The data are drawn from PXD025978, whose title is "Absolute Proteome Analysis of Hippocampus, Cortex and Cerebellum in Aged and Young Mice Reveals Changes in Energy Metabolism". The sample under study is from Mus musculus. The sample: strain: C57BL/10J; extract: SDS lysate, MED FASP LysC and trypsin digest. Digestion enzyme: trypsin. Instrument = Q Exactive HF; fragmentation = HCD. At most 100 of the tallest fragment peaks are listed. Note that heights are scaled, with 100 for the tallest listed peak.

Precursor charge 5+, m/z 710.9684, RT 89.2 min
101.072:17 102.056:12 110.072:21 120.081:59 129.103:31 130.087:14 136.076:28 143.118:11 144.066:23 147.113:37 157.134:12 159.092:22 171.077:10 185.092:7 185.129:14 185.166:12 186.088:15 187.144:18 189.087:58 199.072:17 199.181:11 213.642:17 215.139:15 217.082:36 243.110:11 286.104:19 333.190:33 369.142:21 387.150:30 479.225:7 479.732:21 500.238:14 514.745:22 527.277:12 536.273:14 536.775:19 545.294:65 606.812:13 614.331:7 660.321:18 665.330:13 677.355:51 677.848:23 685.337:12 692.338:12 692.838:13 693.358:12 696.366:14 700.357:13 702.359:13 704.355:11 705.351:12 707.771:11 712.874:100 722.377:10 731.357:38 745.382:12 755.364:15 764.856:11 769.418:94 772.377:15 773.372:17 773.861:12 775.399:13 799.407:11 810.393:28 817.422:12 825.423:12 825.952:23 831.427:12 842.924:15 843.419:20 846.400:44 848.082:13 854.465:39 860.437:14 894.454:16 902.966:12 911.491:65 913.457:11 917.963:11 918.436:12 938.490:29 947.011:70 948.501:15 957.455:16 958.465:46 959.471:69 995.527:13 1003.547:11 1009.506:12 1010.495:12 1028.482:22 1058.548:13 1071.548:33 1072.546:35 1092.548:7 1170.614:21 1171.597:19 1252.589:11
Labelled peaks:
ion	m/z
y(14)++	712.874
y(15)++	769.418
y(19)++	947.011
y(18)++	911.491
a(2)	189.087
y(13)++	677.355
y(17)++	854.465
y(1)	147.113
b(2)	217.082
y(2)	333.190
y(1)-H2O	129.103
b(4)-H2O	387.150
y(19)-NH3++	938.490
y(16)++	825.952
W immonium	159.092
H immonium	110.072
b(3)-H2O	286.104
b(15)++	773.372
Q immonium	101.072
b(2)-H2O	199.072
internal-AGG	186.088
y(1)-NH3	130.087
b(5)-H2O	500.238
E immonium	102.056
y(18)-NH3++	902.966
internal-ANG	243.110
y(14)-NH3++	704.355
b(15)-NH3++	764.856
y(20)++	1003.547
y(5)-H2O	614.331
Peptide call: DTSTIGQERVDSANALANGLIAGGHAARATVAEWK 0.90
Modifications: none
Calculated monoisotopic mass: 3549.7924 Da
Mass error: +3.7 ppm
Explained intensity: 42%
Bonds covered: 11 of 34
Source protein: Spectrin beta chain (Sptbn2, Q68FG2)
Order taken from the database: D1-T2, S3-A15, G23-E33